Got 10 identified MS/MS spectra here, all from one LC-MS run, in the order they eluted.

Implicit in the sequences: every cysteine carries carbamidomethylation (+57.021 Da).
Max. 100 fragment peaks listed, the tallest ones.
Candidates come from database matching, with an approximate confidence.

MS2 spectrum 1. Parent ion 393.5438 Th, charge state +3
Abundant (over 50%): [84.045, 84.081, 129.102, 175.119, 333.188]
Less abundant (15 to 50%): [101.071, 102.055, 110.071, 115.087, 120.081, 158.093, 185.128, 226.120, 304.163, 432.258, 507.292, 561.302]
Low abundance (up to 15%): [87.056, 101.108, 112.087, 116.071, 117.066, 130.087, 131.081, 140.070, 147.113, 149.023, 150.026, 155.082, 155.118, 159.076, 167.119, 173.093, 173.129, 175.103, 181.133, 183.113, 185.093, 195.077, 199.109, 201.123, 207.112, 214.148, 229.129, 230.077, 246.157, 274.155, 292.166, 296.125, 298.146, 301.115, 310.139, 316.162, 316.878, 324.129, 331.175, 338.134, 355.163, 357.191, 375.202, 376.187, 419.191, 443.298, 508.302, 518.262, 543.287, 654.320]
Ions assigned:
175.119,y1
246.157,y2
333.188,y3
432.258,y4
561.302,y5
292.166,b2
158.093,y1-NH3
229.129,y2-NH3
316.162,y3-NH3
543.287,y5-H2O
274.155,b2-H2O
375.202,b3-H2O
376.187,b3-NH3
101.108,a1
355.163,int(PQE)
84.045,imm. E-H2O
84.081,imm. K-NH3
101.071,imm. Q
102.055,imm. E
112.087,imm. R-NH3
Best hit: KYTPQEVSAR 99%
Order not fixed by the main ion series: K1-Y2, T3-Q5

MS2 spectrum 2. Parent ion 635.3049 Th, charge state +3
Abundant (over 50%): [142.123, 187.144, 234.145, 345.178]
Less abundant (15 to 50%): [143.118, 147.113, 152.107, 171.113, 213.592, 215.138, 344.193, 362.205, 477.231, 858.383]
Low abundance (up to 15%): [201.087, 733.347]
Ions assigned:
147.113,y1
234.145,y2
362.205,y3
477.231,y4
733.347,y7
215.138,b2
344.193,y3-H2O
345.178,y3-NH3
187.144,a2
201.087,int(EA)
Best hit: LTDNERLEAEGQADQSK 90%
Order not fixed by the main ion series: L1-T2, D3-E10, G11-A13

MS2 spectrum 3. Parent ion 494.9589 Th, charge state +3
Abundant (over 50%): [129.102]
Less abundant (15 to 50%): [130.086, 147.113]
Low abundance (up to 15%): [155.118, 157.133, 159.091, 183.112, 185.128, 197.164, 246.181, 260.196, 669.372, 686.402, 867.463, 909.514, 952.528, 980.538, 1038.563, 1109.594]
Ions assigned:
147.113,y1
246.181,y2
686.402,y6
129.102,y1-H2O
130.086,y1-NH3
669.372,y6-NH3
183.112,b2-NH3
157.133,int(AL-CO)
185.128,int(AL)
Best hit: KALDNVRPTLEVK 90%
Order not fixed by the main ion series: K1-R7, P8-E11

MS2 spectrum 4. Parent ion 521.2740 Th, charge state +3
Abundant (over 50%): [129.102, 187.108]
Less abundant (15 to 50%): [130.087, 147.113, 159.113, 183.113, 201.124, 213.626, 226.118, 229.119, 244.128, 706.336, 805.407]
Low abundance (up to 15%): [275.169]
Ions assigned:
147.113,y1
275.169,y2
706.336,y7
805.407,y8
229.119,b2
129.102,y1-H2O
130.087,y1-NH3
201.124,a2
226.118,int(VSG-H2O)
244.128,int(VSG)
Best hit: LDVSVDKVSGSAEQK 90%
Order not fixed by the main ion series: L1-D2, V3-K7, S9-E13

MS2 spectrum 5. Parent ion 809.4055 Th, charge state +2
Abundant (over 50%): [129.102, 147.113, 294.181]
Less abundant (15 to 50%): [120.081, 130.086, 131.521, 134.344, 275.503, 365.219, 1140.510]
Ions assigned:
147.113,y1
294.181,y2
365.219,y3
1140.510,b10
129.102,y1-H2O
130.086,y1-NH3
120.081,imm. F
Best hit: HADRDEPFTALAFK 90%
Order not fixed by the main ion series: H1-A10

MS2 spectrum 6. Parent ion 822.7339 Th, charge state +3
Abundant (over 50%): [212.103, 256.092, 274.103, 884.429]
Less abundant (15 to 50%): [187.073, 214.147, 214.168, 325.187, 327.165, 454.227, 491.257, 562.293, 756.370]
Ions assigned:
491.257,y5
562.293,y6
756.370,y8
884.429,y10
187.073,b2
274.103,b3
256.092,b3-H2O
212.103,int(PN)
325.187,int(PNL)
454.227,int(PNLE)
Best hit: ADSVPNLEIETGDIQGAGHASATGR 90%
Order not fixed by the main ion series: A1-D2, V4-Q15, G16-A17, G18-H19, S21-R25

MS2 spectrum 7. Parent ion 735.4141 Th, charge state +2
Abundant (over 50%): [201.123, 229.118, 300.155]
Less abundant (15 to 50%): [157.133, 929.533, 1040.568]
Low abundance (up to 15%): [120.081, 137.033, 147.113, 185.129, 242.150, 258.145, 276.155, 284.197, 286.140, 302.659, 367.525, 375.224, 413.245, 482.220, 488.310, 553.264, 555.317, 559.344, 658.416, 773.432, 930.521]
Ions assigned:
147.113,y1
276.155,y2
375.224,y3
488.310,y4
559.344,y5
658.416,y6
773.432,y7
929.533,y9
229.118,b2
300.155,b3
413.245,b4
258.145,y2-H2O
1040.568,y10-NH3
201.123,a2
157.133,int(LA-CO)
185.129,int(LA)
242.150,int(LQ)
284.197,int(VAL)
286.140,int(DVA)
Best hit: DLALQGVDVALVEK 99%
Order not fixed by the main ion series: D1-L2, G6-V7

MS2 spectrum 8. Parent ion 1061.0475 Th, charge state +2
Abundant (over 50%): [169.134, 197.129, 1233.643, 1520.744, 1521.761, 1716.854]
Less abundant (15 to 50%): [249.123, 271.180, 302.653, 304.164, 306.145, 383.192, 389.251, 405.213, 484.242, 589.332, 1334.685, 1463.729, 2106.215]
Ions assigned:
389.251,y3
589.332,y5
1233.643,y11
1334.685,y12
1463.729,y13
1520.744,y14
1716.854,y16
304.164,b3
405.213,b4
271.180,y2-NH3
169.134,int(PV-CO)
197.129,int(PV)
249.123,int(FT)
306.145,int(GFT)
383.192,int(PVGE)
Best hit: VGFTPVGETPYGEVVAETRI 90%
Order not fixed by the main ion series: V1-F3, P5-V6, P10-V15, A16-E17, T18-I20

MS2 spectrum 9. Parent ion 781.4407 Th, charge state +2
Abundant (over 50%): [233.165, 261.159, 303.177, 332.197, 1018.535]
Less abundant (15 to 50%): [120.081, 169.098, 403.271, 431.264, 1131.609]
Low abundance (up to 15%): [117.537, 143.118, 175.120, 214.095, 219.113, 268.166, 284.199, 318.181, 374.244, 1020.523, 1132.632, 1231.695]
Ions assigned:
175.120,y1
303.177,y2
1018.535,y9
1131.609,y10
261.159,b2
332.197,b3
431.264,b4
233.165,a2
403.271,a4
169.098,int(PA)
219.113,int(FA)
268.166,int(PAV)
284.199,int(AVL)
318.181,int(FAV)
120.081,imm. F
Best hit: LFAVLPAVVAYDQR 90%
Order not fixed by the main ion series: L1-F2, P6-D12

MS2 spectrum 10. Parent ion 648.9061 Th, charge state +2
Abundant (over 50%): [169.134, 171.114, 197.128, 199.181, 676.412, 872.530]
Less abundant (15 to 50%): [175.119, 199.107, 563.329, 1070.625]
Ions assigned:
175.119,y1
563.329,y5
676.412,y6
872.530,y8
1070.625,y10
199.181,a2
169.134,int(PV-CO)
171.114,int(AV)
197.128,int(PV)
199.107,int(PT)
Best hit: LLPTPVLAFAVR 90%
Order not fixed by the main ion series: P3-T4, P5-V6, A8-V11

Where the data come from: Species of origin: Microbacterium sp. LEw-1055. Proteins separated by SDS-PAGE, bands sliced and digested with trypsin; peptides analysed by nanoLC-MS/MS on a Q Exactive HF with a 180-min gradient. Sample conditions: strain: Viu22. Proteolysis: trypsin. Data acquired on Q Exactive HF.